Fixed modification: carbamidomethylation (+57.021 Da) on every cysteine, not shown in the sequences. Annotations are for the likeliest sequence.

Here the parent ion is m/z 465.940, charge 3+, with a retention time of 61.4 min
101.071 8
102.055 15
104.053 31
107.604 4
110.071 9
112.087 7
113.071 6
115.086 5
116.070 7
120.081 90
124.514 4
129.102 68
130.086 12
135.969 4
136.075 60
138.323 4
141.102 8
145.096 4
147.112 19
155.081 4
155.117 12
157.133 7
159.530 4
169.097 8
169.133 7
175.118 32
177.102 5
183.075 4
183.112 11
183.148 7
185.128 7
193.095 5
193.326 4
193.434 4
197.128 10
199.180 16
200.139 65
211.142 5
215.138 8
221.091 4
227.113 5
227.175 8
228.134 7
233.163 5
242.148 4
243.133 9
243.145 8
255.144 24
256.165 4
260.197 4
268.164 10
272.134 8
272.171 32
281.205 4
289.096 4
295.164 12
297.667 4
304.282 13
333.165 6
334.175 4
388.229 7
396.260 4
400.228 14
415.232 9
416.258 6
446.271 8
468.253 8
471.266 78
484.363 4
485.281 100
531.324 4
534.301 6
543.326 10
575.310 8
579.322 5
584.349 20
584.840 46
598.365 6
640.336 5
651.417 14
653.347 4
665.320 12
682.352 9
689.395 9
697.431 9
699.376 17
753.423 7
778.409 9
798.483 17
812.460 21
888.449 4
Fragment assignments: b4 (471.266) | a2 (200.139) | y10++ (584.840) | y1 (175.118) | y2 (272.171) | y2-NH3 (255.144) | b7 (812.460) | b5 (584.349) | b6 (699.376) | y3 (400.228) | y6 (697.431) | b6-NH3 (682.352) | imm Q (101.071) | imm R-NH3 (112.087) | b2 (228.134)
What it could be:
1. NISRIDLLAQPR [confident]
Mods: none | Monoisotopic mass: 1394.7994 Da | Share of listed intensity explained: 31% | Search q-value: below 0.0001 | Protein: Centrosomal protein of 170 kDa (CEP170, Q5SW79) | Taxon: Homo sapiens | Observed mass: 1394.798 Da

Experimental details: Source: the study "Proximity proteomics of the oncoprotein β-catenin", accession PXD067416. Source species: Homo sapiens. Proteolysis: trypsin. Note that the data were acquired on LTQ Orbitrap Velos with HCD fragmentation.